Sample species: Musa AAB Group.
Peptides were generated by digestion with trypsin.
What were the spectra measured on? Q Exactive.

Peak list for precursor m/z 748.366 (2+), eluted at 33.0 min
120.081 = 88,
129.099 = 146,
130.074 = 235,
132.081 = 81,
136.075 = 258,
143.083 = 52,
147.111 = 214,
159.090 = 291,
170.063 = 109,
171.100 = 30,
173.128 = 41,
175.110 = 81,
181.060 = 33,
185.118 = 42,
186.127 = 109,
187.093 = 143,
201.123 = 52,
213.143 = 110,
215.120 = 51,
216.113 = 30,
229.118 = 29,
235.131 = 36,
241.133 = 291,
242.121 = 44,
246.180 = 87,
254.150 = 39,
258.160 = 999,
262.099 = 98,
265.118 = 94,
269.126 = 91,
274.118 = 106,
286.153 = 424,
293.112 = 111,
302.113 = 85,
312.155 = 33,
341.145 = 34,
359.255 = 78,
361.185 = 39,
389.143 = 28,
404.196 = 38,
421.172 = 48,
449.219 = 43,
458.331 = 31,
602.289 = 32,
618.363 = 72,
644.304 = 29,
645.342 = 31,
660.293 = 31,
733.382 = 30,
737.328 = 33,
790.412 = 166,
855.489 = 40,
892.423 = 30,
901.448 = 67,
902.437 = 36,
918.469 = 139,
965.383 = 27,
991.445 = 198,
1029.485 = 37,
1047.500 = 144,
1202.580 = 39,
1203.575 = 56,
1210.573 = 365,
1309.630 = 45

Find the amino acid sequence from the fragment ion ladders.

The precursor has m/z 748.366 and charge 2+, which gives a neutral mass of 1494.717 Da.

The y ions, taken from the C-terminus, build up from water plus a proton (19.018):
y1 147.111: +128.093 = K
y2 246.180: +99.069 = V
y4 458.331: +212.151 = a gap that could be L/I + V
y5 618.363: +160.032 = C(+57.02)
y6 733.382: +115.019 = D
y7 790.412: +57.030 = G
y8 918.469: +128.057 = Q
y9 1047.500: +129.031 = E
y10 1210.573: +163.073 = Y
y11 1309.630: +99.057 = V
Between the last y ion and the whole peptide (MH+): 186.09 = W

b fragments, read from the N-terminus, starting with one proton (1.007):
b2 286.153: +285.146 = a gap that could be E + R, or V + W
b3 449.219: +163.066 = Y

What the steps support is WVYEQGDC(+57.02){212.151}VK; they leave the rest open.

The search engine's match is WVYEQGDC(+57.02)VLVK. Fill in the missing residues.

VL accounts for the 212.151 gap (calc. 212.152).
Total: 1494.718 Da calculated, 1494.717 Da from the precursor.

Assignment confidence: 0.99
Annotated peaks:
147.111 → y1+
246.180 → y2+
458.331 → y4+
618.363 → y5+
733.382 → y6+
790.412 → y7+
918.469 → y8+
1047.500 → y9+
1210.573 → y10+
1309.630 → y11+
286.153 → b2+
449.219 → b3+
901.448 → y8-NH3+
1029.485 → y9-H2O+
258.160 → a2+
265.118 → YE-CO internal
293.112 → YE internal
421.172 → YEQ internal
136.075 → Y immonium
159.090 → W immonium